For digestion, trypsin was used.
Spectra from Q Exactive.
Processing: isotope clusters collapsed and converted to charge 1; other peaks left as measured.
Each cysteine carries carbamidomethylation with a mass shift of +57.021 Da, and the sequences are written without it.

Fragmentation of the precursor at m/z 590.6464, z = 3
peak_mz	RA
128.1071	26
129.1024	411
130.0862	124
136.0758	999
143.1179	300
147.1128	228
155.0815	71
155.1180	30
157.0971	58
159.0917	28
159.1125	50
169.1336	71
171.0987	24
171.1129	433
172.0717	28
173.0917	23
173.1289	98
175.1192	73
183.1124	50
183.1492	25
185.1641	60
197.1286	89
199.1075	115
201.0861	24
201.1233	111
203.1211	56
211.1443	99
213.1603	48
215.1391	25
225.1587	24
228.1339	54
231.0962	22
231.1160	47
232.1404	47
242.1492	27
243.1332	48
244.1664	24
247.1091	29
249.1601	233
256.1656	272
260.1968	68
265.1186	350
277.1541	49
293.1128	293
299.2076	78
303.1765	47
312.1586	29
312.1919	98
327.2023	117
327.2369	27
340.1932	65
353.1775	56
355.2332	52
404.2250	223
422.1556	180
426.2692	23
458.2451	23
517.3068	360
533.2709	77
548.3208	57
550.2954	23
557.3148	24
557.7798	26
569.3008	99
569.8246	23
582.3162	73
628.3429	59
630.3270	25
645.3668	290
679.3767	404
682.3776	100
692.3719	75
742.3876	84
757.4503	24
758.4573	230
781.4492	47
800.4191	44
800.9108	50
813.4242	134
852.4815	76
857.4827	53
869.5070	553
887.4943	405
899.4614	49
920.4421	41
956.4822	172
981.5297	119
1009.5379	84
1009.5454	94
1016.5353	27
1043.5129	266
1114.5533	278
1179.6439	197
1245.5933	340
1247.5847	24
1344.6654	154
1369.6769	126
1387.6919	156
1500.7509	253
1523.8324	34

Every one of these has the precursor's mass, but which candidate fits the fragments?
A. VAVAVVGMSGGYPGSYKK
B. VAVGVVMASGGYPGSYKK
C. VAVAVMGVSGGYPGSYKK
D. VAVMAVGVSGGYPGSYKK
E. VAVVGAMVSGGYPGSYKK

VAVGVVMASGGYPGSYKK, choice B.

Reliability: very high, 99%
Fragment ions: y1-18 = 129.1024, y1-17 = 130.0862, Imm-Y = 136.0758, a2 = 143.1179, y1 = 147.1128, b2 = 171.1129, int. AVG = 228.1339, int. VGV = 256.1656, a4 = 299.2076, b4 = 327.2023, y6^2 = 340.1932, int. VGVV = 355.2332, b5 = 426.2692, int. PGSYK = 533.2709, y11^2 = 557.7798, y6 = 679.3767, y16^2 = 800.4191, y8 = 899.4614, y9 = 956.4822, y10 = 1043.5129, y11 = 1114.5533, y12 = 1245.5933, y13 = 1344.6654, y15 = 1500.7509